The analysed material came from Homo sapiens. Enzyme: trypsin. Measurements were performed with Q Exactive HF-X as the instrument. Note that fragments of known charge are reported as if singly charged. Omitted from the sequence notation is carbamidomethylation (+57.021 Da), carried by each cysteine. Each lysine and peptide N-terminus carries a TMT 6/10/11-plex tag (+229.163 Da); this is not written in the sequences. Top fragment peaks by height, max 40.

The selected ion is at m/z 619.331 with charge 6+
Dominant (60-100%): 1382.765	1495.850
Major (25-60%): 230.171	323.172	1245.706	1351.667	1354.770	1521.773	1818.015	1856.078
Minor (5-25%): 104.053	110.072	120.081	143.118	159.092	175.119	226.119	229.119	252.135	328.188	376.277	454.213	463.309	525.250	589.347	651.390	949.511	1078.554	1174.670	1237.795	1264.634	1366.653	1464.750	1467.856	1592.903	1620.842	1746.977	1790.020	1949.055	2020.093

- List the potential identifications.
  GQCIKEAHLPPGAMAAVGLSWEECKQR (99%)

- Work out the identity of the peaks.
  104.053 -> imm. M, 110.072 -> imm. H, 159.092 -> imm. W, 175.119 -> y1, 226.119 -> int PGA, 230.171 -> intact tag, 252.135 -> int PPG, 323.172 -> int PPGA, 454.213 -> int PPGAM, 525.250 -> int PPGAMA, 949.511 -> y5, 1078.554 -> y6, 1174.670 -> b6, 1245.706 -> b7, 1264.634 -> y7, 1351.667 -> y8, 1354.770 -> a8, 1382.765 -> b8, 1464.750 -> y9, 1467.856 -> a9, 1495.850 -> b9, 1521.773 -> y10, 1592.903 -> b10, 1620.842 -> y11, 1746.977 -> b12, 1790.020 -> a13, 1818.015 -> b13, 1949.055 -> b14, 2020.093 -> b15

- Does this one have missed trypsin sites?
  The number of missed sites is 2: after K5 and K25.

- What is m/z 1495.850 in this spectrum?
  The identity of the m/z 1495.850 peak is b9: the first 9 residues (GQCIKEAHL), charge 1+.

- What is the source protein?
  Fatty acid synthase (FASN, P49327), residues 607 to 633.

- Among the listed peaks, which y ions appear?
  y1, y5, y6, y7, y8, y9, y10 and y11.